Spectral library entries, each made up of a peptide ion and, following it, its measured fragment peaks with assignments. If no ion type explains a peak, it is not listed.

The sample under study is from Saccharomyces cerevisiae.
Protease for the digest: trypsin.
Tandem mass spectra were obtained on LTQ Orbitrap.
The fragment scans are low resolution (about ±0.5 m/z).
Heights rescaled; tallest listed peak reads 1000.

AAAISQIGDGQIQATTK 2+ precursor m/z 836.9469
349.3 / 70 = y3+;
402.3 / 42 = y4-H2O+;
420.3 / 146 = y4+;
524.3 / 102 = b6-H2O+;
542.3 / 114 = b6+;
548.4 / 237 = y5+;
637.4 / 92 = b7-H2O+;
655.4 / 348 = b7+;
656.4 / 73 = b7+ isotope;
661.5 / 120 = y6+;
694.4 / 48 = b8-H2O+;
712.5 / 56 = b8+;
827.5 / 384 = b9+;
828.2 / 232 = parent-H2O++;
961.5 / 169 = y9+;
962.6 / 47 = y9+ isotope;
1000.6 / 63 = y10-H2O+;
1012.5 / 108 = b11+;
1018.6 / 1000 = y10+;
1019.6 / 254 = y10+ isotope;
1107.5 / 46 = b12-H2O+;
1125.5 / 261 = b12+;
1126.6 / 78 = b12+ isotope;
1131.6 / 307 = y11+;
1132.6 / 92 = y11+ isotope;
1235.6 / 47 = b13-H2O+;
1253.6 / 201 = b13+;
1254.7 / 68 = b13+ isotope;
1259.7 / 71 = y12+;
1306.7 / 40 = b14-H2O+;
1324.6 / 167 = b14+;
1325.7 / 61 = b14+ isotope;
1346.7 / 237 = y13+;
1347.7 / 98 = y13+ isotope;
1407.8 / 42 = b15-H2O+;
1425.7 / 94 = b15+
Conf.: 99%

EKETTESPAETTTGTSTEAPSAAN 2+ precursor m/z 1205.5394
459.2 / 442 = y5+;
530.2 / 228 = y6+;
700.3 / 117 = b6-H2O+;
718.4 / 113 = b6+;
787.3 / 219 = b7-H2O+;
805.3 / 168 = b7+;
847.5 / 111 = y9+;
973.5 / 118 = b9+;
1005.6 / 159 = y11+;
1084.5 / 152 = b10-H2O+;
1102.5 / 341 = b10+;
1106.3 / 162 = y12+;
1139.5 / 463 = b23++;
1304.5 / 162 = b12+;
1308.5 / 234 = y14+;
1387.5 / 80 = b13-H2O+;
1405.6 / 237 = b13+;
1406.6 / 93 = b13+ isotope;
1437.6 / 85 = y15+;
1462.6 / 90 = b14+;
1545.6 / 109 = b15-H2O+;
1563.7 / 277 = b15+;
1564.6 / 95 = b15+ isotope;
1587.7 / 89 = y17-H2O+;
1588.6 / 110 = y17-NH3+;
1605.5 / 441 = y17+;
1606.6 / 198 = y17+ isotope;
1650.8 / 91 = b16+;
1675.6 / 90 = y18-NH3+;
1751.7 / 81 = b17+;
1880.7 / 491 = b18+;
1881.8 / 200 = b18+ isotope;
1933.8 / 425 = b19-H2O+;
1951.8 / 1000 = b19+;
1952.8 / 500 = b19+ isotope
Conf.: 99%